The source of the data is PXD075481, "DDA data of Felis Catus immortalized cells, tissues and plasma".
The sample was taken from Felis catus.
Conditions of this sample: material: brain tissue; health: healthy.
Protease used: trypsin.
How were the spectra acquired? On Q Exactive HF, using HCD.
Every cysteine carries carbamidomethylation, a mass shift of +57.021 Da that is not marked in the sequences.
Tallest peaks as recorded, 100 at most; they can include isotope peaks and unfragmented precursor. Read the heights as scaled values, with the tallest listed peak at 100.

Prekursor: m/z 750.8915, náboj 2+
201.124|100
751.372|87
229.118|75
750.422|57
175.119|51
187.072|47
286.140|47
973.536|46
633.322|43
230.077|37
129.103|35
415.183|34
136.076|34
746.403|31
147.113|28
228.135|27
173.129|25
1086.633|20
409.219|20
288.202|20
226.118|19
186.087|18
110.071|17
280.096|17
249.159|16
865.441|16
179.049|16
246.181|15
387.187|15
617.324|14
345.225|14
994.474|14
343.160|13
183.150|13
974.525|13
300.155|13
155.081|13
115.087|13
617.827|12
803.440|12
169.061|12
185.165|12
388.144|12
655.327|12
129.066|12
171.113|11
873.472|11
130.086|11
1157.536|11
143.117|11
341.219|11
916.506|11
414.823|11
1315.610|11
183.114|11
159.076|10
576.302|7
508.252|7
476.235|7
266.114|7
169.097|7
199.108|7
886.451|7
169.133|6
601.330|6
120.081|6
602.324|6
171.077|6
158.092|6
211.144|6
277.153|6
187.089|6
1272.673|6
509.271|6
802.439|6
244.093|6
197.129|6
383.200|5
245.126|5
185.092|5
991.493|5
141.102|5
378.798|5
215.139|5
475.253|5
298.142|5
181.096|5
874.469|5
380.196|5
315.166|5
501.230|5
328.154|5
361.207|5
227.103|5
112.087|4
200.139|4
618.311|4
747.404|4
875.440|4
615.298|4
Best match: DLGEIGGIIGTNDVK
Certainty: confident, 99%
Chemical formula: C64H109N17O24; Theoretical neutral mass: 1499.7831 Da; Explained intensity: 38%; Bond coverage: 12 of 14; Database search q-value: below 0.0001; Source protein: Kinesin-like protein (KIF5C, A0ABI7XK01); Organism: Felis catus; Order not fixed by the main ion series: D1-L2, G7-I8
Ion assignments: y1 = 147.113 | y2 = 246.181 | y3 = 361.207 | y4 = 475.253 | y5 = 576.302 | y6 = 633.322 | y7 = 746.403 | y9 = 916.506 | y10 = 973.536 | y11 = 1086.633 | y13 = 1272.673 | b2 = 229.118 | b3 = 286.140 | b4 = 415.183 | y1-H2O = 129.103 | y1-NH3 = 130.086 | y6-H2O = 615.298 | a2 = 201.124 | a4 = 387.187 | int(IGG) = 228.135 | int(LGE) = 300.155 | int(IGGI) = 341.219 | int(GTND) = 388.144 | y7 M+1 = 747.404